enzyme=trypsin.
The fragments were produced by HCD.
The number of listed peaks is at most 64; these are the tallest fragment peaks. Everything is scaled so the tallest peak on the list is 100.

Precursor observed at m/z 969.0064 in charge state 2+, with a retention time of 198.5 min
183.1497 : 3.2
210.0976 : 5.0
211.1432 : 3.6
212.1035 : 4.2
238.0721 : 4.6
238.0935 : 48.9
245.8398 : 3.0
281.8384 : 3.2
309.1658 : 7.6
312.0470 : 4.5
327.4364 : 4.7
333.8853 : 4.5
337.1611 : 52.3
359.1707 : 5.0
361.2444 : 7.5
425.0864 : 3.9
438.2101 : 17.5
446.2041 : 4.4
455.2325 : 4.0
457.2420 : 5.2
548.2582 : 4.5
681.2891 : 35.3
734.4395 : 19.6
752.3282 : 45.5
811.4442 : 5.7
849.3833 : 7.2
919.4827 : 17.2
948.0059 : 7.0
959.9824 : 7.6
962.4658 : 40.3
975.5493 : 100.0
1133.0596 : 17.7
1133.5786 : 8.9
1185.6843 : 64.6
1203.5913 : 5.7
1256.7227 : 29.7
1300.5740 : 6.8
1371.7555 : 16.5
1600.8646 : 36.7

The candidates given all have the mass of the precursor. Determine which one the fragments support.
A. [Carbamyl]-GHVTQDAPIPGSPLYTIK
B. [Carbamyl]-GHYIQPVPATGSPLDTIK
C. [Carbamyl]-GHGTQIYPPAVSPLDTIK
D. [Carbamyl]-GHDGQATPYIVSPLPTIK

A

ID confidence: very high
Peak labels: y9 (975.5493), y11 (1185.6843), b3 (337.1611), b2 (238.0935), b7 (752.3282), b9 (962.4658), y15 (1600.8646), b6 (681.2891), y12 (1256.7227), y6 (734.4395), b4 (438.2101), y13 (1371.7555), a3 (309.1658), y3 (361.2444), b8 (849.3833), a2 (210.0976), b5-H2O (548.2582), PI internal (211.1432), PI-CO internal (183.1497)